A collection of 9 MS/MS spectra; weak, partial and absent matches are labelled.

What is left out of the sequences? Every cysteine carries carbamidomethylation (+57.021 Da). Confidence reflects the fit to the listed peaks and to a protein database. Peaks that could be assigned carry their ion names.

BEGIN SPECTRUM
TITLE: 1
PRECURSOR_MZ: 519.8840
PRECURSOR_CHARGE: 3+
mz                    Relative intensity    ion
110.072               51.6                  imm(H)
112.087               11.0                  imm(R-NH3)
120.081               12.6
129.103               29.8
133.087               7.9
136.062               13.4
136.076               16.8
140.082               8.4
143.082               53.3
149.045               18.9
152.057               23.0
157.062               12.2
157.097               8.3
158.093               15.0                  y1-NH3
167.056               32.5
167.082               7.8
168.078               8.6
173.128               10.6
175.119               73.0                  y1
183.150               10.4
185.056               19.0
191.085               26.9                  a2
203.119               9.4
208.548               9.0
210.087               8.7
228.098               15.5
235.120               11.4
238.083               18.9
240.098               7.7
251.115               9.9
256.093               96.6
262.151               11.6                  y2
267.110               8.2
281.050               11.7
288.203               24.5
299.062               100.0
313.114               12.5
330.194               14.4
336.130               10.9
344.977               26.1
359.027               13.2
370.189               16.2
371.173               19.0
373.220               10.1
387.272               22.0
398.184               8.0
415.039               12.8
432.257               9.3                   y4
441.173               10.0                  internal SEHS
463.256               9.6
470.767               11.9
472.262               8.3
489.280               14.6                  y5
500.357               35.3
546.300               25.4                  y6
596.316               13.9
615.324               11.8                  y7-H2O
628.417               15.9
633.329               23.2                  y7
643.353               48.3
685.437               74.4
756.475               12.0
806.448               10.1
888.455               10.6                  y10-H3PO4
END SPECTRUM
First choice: SMSEHSS(ph)VSGGGLSR
Confidence: 0.40
Runners-up: SMSEHS(ph)SVSGGGLSR [0.30]; S(ph)MSEHSSVSGGGLSR [0.15]; SMS(ph)EHSSVSGGGLSR [0.10]

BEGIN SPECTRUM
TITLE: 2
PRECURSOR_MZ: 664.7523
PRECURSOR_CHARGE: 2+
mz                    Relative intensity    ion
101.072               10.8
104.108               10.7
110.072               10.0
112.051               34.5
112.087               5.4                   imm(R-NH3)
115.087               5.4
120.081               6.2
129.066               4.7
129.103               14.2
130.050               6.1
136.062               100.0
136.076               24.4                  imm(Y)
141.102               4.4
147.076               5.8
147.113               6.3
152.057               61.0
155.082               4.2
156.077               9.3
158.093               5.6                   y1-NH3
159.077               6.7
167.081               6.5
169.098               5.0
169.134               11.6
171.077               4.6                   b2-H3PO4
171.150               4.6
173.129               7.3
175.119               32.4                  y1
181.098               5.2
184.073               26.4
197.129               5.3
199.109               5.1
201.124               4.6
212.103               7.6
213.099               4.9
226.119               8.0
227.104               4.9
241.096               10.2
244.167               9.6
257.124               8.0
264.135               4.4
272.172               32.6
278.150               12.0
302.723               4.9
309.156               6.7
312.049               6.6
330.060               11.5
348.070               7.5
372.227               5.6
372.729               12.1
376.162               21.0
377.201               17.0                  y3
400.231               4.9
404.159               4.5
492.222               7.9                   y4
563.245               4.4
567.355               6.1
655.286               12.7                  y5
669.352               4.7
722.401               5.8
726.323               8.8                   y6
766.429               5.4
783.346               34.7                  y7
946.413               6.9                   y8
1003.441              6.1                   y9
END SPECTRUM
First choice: TS(ph)GGYGAYDAMR
Confidence: 0.65
Runners-up: T(ph)SGGYGAYDAMR [0.30]

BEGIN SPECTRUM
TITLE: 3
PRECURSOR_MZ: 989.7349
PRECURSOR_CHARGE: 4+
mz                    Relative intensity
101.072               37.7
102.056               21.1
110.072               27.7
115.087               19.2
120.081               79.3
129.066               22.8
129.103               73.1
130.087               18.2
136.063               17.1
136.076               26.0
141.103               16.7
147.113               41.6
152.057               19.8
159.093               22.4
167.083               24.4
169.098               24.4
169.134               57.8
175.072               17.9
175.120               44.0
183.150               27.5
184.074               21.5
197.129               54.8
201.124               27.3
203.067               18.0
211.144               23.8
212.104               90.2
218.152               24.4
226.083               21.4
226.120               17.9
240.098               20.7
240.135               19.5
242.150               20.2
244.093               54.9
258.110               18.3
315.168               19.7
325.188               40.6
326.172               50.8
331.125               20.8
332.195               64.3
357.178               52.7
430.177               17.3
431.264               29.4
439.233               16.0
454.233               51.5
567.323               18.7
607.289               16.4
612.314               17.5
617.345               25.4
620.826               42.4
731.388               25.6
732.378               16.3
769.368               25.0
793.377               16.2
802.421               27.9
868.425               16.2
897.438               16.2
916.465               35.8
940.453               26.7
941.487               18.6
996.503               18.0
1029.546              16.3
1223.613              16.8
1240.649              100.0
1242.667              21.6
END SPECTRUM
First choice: unassigned

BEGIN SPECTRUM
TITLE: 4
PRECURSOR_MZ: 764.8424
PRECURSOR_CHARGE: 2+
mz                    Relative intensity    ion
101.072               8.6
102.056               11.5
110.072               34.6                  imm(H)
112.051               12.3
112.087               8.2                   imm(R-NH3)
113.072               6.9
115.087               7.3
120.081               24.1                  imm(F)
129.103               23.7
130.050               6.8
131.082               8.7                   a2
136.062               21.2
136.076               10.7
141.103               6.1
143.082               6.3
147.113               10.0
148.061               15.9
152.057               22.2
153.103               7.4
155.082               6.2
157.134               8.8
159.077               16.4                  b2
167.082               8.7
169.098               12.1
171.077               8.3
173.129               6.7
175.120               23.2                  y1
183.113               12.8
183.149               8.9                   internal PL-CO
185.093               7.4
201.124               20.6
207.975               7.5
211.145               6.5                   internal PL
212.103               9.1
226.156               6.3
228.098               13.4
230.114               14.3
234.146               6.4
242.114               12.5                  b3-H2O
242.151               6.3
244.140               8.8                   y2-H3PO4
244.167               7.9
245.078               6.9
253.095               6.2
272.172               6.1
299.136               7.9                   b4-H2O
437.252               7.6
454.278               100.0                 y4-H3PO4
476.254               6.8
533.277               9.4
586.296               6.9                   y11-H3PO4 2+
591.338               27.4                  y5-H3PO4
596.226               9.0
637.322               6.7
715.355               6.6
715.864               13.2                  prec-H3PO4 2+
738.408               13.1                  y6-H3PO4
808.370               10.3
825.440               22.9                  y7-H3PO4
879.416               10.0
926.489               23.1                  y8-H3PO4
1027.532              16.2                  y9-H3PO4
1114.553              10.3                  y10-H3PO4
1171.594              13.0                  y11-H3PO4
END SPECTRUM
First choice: ASTGSTTSFHPLS(ph)R
Confidence: 0.99
Error: -1.1 ppm

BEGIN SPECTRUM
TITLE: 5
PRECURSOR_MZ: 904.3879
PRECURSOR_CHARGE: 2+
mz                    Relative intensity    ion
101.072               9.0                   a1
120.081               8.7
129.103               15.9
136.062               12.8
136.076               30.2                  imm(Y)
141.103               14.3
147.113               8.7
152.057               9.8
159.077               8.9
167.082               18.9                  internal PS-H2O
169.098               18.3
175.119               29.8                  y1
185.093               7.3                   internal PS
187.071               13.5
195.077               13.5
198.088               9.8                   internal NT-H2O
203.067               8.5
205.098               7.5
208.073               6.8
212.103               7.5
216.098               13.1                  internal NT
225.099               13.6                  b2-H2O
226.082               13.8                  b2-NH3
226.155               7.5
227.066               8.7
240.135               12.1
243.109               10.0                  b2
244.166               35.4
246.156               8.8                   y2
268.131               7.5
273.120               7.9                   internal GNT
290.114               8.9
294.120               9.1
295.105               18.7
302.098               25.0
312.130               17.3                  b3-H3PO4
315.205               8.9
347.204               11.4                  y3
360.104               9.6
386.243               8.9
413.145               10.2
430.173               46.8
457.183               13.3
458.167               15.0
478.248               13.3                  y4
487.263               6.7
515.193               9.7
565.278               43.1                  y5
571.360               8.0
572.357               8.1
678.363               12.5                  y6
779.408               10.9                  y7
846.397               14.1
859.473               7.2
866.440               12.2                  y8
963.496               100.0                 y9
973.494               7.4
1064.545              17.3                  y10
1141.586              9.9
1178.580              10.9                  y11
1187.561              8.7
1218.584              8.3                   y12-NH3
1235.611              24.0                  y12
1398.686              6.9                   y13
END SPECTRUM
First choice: QNS(ph)YGNTPSTISMTAR
Confidence: 0.99
Error: +0.3 ppm

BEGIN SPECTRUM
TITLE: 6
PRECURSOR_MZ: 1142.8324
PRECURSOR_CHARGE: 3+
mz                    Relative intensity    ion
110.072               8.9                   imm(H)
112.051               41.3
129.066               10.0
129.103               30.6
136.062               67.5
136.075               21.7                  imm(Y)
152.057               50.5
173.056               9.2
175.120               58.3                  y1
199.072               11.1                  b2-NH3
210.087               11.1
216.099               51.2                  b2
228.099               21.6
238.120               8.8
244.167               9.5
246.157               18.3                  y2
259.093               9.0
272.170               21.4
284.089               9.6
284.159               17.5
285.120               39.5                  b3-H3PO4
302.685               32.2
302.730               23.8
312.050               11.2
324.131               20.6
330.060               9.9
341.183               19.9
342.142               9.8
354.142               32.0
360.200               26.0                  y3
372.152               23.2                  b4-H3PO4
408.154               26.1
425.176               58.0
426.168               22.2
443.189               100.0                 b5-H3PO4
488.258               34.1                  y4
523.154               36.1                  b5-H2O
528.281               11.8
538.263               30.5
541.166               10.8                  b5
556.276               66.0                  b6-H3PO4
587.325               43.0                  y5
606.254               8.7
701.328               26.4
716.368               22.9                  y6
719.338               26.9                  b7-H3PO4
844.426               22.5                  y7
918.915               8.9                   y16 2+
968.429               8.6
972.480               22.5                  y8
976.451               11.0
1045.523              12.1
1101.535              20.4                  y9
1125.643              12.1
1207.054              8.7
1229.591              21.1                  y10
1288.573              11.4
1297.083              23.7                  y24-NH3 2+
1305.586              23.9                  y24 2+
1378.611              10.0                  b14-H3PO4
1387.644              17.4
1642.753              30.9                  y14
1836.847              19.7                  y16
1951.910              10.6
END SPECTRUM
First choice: TNS(ph)SAIYPTGSSMVNGHGNNQQEQQEVQNAR
Confidence: 0.85
Runners-up: TNSS(ph)AIYPTGSSMVNGHGNNQQEQQEVQNAR [0.15]
Error: +1.8 ppm

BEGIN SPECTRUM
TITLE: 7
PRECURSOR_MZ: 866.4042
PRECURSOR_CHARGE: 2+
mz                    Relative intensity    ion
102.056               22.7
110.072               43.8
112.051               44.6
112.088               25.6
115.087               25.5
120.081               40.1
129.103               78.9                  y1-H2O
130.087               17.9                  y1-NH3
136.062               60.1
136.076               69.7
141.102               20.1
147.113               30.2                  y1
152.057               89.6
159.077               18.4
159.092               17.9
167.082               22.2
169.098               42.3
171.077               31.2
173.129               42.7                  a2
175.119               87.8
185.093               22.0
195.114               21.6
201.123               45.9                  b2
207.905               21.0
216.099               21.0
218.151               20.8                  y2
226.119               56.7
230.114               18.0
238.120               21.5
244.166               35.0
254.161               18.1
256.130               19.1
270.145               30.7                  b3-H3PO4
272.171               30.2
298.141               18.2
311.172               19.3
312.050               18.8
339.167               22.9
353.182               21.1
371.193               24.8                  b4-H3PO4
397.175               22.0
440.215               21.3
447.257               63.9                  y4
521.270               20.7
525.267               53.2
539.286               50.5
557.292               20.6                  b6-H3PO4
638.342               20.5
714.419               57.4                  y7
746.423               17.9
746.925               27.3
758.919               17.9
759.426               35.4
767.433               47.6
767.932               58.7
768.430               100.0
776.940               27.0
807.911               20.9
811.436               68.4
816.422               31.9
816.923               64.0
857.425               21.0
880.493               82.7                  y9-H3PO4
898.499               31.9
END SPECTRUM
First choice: SLS(ph)TSVVPS(ph)PAVTQAK
Confidence: 0.35
Runners-up: SLSTS(ph)VVPS(ph)PAVTQAK [0.30]; SLST(ph)SVVPS(ph)PAVTQAK [0.10]; S(ph)LSTSVVPS(ph)PAVTQAK [0.10]

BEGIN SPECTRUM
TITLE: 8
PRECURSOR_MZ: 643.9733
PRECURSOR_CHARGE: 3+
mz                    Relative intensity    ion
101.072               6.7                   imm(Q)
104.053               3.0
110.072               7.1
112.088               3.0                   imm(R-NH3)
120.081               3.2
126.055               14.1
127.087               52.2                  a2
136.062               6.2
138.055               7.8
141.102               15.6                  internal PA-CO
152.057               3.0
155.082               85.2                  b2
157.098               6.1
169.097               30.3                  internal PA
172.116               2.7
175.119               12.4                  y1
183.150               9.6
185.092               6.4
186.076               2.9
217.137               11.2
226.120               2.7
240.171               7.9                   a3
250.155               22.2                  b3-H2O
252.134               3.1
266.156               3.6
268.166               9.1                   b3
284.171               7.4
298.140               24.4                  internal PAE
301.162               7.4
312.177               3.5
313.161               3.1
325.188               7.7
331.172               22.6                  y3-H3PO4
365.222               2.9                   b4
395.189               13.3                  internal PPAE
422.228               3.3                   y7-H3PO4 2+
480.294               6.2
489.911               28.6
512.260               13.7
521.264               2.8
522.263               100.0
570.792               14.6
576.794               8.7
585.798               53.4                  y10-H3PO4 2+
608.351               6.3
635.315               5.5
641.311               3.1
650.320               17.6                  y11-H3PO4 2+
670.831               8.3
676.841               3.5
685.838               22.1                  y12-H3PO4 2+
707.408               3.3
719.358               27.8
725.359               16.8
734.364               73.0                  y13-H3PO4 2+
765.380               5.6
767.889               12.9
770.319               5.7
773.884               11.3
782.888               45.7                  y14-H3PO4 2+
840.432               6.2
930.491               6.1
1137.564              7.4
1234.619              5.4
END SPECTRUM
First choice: GPLPPAEPTEQIRDSS(ph)R
Confidence: 0.65
Runners-up: GPLPPAEPTEQIRDS(ph)SR [0.35]

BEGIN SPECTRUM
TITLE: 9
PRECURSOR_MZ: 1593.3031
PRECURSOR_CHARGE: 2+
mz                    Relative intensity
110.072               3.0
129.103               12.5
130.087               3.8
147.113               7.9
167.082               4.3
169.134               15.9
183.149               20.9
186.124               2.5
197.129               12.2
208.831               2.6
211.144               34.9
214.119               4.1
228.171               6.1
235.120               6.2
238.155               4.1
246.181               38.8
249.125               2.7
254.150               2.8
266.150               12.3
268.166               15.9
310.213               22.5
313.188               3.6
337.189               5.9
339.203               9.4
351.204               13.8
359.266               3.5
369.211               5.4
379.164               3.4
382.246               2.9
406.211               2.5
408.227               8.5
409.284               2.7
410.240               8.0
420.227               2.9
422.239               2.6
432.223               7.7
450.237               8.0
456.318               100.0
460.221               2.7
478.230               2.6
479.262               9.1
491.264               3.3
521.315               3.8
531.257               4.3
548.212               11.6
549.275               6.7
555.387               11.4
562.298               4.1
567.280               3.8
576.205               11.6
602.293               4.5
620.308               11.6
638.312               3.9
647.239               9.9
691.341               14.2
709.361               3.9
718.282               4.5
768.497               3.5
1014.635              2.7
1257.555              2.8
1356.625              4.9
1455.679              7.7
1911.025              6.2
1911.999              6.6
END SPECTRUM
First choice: no peptide assigned

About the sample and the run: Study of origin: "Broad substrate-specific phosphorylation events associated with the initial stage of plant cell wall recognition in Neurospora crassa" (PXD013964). Species: Neurospora crassa. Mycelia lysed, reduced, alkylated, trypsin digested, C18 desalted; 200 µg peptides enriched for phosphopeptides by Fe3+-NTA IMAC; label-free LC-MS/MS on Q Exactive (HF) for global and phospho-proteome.